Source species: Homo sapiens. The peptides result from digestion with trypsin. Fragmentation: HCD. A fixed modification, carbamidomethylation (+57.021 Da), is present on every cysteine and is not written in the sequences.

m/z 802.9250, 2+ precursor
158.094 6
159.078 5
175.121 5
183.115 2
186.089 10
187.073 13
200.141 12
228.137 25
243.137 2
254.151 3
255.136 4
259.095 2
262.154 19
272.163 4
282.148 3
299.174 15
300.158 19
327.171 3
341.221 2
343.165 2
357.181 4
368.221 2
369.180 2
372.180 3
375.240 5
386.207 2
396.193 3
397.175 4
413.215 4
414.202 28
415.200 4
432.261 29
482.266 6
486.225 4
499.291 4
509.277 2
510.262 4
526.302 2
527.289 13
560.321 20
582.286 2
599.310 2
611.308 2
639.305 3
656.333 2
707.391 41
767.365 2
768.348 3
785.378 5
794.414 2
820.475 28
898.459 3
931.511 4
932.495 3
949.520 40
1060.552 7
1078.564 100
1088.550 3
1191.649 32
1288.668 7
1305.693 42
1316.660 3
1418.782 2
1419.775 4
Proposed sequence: N[+0.9840]AINIEELFQGISR - very high, 99%
Mods: deamidation on N1
Chemical formula: C70H113N19O24
Calculated mass: 1603.8206 Da
Precursor error: +9.3 ppm
Protein: Ras-related protein Rab-31 (RAB31, Q13636)
Taxon: Homo sapiens
Labelled peaks: 175.121 -> y1; 262.154 -> y2; 375.240 -> y3; 432.261 -> y4; 560.321 -> y5; 707.391 -> y6; 820.475 -> y7; 949.520 -> y8; 1078.564 -> y9; 1191.649 -> y10; 1305.693 -> y11; 1418.782 -> y12; 187.073 -> b2; 300.158 -> b3; 414.202 -> b4; 527.289 -> b5; 656.333 -> b6; 785.378 -> b7; 898.459 -> b8; 158.094 -> y1-NH3; 931.511 -> y8-H2O; 932.495 -> y8-NH3; 1060.552 -> y9-H2O; 1288.668 -> y11-NH3; 282.148 -> b3-H2O; 396.193 -> b4-H2O; 397.175 -> b4-NH3; 509.277 -> b5-H2O; 510.262 -> b5-NH3; 639.305 -> b6-NH3; 767.365 -> b7-H2O; 768.348 -> b7-NH3; 159.078 -> a2; 272.163 -> a3; 386.207 -> a4; 499.291 -> a5; 794.414 -> prec-NH3++; 186.089 -> int. QG; 200.141 -> int. IN-CO; 228.137 -> int. IN; 243.137 -> int. IE; 259.095 -> int. EE; 299.174 -> int. AIN; 341.221 -> int. INI; 357.181 -> int. NIE; 372.180 -> int. IEE; 486.225 -> int. NIEE